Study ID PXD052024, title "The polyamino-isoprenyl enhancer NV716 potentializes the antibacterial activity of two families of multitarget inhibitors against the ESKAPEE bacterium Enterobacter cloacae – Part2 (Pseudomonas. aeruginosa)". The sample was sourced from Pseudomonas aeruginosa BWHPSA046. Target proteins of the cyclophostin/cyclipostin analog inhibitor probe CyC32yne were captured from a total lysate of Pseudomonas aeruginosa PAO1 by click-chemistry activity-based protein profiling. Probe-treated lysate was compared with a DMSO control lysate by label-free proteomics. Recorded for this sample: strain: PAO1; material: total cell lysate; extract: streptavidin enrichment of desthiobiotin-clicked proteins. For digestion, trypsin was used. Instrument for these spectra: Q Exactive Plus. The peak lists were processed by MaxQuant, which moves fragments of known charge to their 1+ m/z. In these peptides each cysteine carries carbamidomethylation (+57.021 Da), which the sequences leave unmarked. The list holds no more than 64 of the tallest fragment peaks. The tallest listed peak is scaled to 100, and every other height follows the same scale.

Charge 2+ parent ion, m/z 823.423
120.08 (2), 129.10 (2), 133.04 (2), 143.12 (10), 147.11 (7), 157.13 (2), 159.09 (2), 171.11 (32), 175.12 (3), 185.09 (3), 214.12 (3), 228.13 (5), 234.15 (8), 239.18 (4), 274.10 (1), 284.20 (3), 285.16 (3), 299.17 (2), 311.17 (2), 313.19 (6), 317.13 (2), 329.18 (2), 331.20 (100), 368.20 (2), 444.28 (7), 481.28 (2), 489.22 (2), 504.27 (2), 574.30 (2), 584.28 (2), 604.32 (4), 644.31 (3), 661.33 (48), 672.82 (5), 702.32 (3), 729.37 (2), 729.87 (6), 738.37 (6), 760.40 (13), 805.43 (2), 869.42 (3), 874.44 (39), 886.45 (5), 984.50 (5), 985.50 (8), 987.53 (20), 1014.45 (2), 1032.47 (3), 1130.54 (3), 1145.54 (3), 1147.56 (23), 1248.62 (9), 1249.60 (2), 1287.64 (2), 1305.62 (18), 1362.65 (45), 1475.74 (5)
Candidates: {"VALGGTCLNVGCIPSK": 0.99}
Molecular formula: C69H120N20O22S2
Calculated mass: 1644.8327 Da
Backbone bonds with an ion: 14 of 15
Measured neutral mass: 1644.831 Da
Order not shown by the fragments: V1-A2
Ion assignments: y1 = 147.11; y2 = 234.15; y3 = 331.20; y4 = 444.28; y5 = 604.32; y6 = 661.33; y7 = 760.40; y8 = 874.44; y9 = 987.53; y10 = 1147.56; y11 = 1248.62; y12 = 1305.62; y13 = 1362.65; y14 = 1475.74; y14++ = 738.37; b2 = 171.11; b3 = 284.20; b9 = 886.45; b10 = 985.50; y1-H2O = 129.10; y3-H2O = 313.19; y6-NH3 = 644.31; y10-NH3 = 1130.54; y13-H2O++ = 672.82; y14-H2O++ = 729.37; y14-NH3++ = 729.87; b6-H2O = 481.28; b9-NH3 = 869.42; a2 = 143.12; internal-PS = 185.09; internal-NV = 214.12; internal-LN = 228.13; internal-ALGG = 299.17; internal-VGC = 317.13; internal-LGGT = 329.18; C(cam) immonium = 133.04